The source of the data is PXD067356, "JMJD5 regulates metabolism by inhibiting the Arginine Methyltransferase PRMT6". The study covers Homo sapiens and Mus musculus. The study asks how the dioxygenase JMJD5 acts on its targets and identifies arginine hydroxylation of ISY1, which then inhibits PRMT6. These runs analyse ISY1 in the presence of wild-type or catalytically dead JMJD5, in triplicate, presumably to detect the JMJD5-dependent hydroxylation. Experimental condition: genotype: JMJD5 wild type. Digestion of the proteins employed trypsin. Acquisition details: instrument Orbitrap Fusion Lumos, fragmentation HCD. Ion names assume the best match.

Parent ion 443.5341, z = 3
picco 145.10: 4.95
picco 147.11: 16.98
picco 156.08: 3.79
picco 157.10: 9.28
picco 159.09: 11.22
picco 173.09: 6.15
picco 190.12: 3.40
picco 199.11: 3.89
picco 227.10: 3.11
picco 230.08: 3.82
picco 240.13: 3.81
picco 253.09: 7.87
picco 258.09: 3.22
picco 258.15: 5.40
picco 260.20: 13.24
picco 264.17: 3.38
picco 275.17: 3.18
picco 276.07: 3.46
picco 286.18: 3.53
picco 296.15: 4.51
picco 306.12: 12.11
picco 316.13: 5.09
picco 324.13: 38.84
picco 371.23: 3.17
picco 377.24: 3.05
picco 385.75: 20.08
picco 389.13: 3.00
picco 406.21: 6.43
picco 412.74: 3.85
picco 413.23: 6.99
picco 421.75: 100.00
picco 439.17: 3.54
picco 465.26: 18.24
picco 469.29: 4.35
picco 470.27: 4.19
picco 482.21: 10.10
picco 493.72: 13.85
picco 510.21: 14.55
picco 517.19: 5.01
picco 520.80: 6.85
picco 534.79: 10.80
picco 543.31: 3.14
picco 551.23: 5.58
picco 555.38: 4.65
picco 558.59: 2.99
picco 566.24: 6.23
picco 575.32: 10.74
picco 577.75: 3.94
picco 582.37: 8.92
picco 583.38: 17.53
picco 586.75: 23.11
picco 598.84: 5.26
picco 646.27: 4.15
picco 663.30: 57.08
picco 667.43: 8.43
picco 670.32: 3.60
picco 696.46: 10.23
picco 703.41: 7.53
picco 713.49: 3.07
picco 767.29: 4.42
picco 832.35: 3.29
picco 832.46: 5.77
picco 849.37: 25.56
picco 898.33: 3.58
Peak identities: 147.11: y1 +K, 275.17: y2 +Q, 406.21: y3 +M, 566.24: y4 +C(+57.02), 663.30: y5 +P, 849.37: y6 +W, 493.72: y7^2 +H, 551.23: y8^2 +D, 586.75: y9^2 +A, 157.10: b2 +GV, 258.15: y2-NH3, 646.27: y5-NH3, 832.35: y6-NH3, 577.75: y9-H2O^2, 324.13: internal ADH, 389.13: internal PC(+57.02)M, 439.17: internal DHW, 510.21: internal ADHW, 517.19: internal PC(+57.02)MQ, 159.09: imm(W)
Matches: {"GVADHWPC(+57.02)MQK": "confident, 99%"}
Chemical formula: C57H85N17O16S2
Share of listed intensity explained: 41%
Cleavages seen: 9 of 10
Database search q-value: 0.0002